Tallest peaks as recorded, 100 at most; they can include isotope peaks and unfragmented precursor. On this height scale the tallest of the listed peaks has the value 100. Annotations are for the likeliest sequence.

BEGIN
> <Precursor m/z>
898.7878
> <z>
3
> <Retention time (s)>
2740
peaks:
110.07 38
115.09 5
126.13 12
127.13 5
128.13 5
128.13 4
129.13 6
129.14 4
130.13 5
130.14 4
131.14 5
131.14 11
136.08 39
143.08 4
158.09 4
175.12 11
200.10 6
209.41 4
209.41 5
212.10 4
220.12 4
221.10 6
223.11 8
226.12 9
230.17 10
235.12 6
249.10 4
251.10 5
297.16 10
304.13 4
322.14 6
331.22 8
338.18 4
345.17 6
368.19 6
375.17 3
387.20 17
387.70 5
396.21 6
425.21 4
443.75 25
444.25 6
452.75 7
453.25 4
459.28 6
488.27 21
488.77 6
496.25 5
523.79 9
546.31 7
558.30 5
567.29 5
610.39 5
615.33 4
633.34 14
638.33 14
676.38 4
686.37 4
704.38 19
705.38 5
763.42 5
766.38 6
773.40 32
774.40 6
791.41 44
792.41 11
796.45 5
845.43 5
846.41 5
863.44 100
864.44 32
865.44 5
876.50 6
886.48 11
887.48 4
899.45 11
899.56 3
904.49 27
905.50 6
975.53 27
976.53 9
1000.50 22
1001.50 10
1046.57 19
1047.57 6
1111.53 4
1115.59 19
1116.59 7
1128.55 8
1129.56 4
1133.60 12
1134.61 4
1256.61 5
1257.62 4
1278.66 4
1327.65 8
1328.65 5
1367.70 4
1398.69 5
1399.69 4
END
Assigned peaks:
- y1, 175.12
- y2, 338.18
- y3, 425.21
- y4, 496.25
- y5, 567.29
- y6, 638.33
- y7, 766.38
- y8, 863.44
- y9, 1000.50
- y10, 1128.55
- y11, 1256.61
- y12, 1327.65
- y13, 1398.69
- b1, 331.22
- b2, 459.28
- b3, 546.31
- b4, 633.34
- b5, 704.38
- b6, 791.41
- b7, 904.49
- b8, 975.53
- b9, 1046.57
- b10, 1133.60
- b12, 1367.70
- y1-NH3, 158.09
- y8-H2O, 845.43
- y8-NH3, 846.41
- y10-NH3, 1111.53
- b4-H2O, 615.33
- b5-H2O, 686.37
- b6-H2O, 773.40
- b7-H2O, 886.48
- b10-H2O, 1115.59
- b11-H2O, 1278.66
- a5, 676.38
- a6, 763.42
- a7, 876.50
- internal AA-CO, 115.09
- internal AA, 143.08
- internal AQ, 200.10
- internal SY-CO, 223.11
- internal PQ, 226.12
- internal HP, 235.12
- internal SY, 251.10
- internal PQA, 297.16
- internal ASY-H2O, 304.13
- internal ASY, 322.14
- internal PQAA, 368.19
- imm(H), 110.07
- imm(Y), 136.08
- intact tag, 230.17
- reporter ion, 126.13
- reporter ion, 127.13
- reporter ion, 128.13
- reporter ion, 128.13
- reporter ion, 129.13
- reporter ion, 129.14
- reporter ion, 130.13
- reporter ion, 130.14
- reporter ion, 131.14
- reporter ion, 131.14
- b5+i, 705.38
- b6-H2O+i, 774.40
- b6+i, 792.41
- y8+i, 864.44
- y8+2i, 865.44
- b7-H2O+i, 887.48
- b7+i, 905.50
- b8+i, 976.53
- y9+i, 1001.50
- b9+i, 1047.57
- b10-H2O+i, 1116.59
- y10+i, 1129.56
- b10+i, 1134.61
- y11+i, 1257.62
- y12+i, 1328.65
- y13+i, 1399.69
Suggested sequence: [TMT6plex]-TQSSASLAASYAAQQHPQAAASYR - 0.99
Mods: a TMT 6/10/11-plex tag on the N-terminus
Formula: C112[13C]4H181N34[15N]O39
Precursor mass error: +2.0 ppm
Bonds covered: 23 of 23
From protein: RNA-binding protein 14 (RBM14, Q96PK6)
Protein positions: 518-541
Organism: Homo sapiens
Measured neutral mass: 2693.342 Da

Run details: Species: Homo sapiens. Sample details: run type: fraction series; material: cells; fraction: 7. enzyme=trypsin. Recorded with HCD fragmentation (instrument: Q Exactive HF).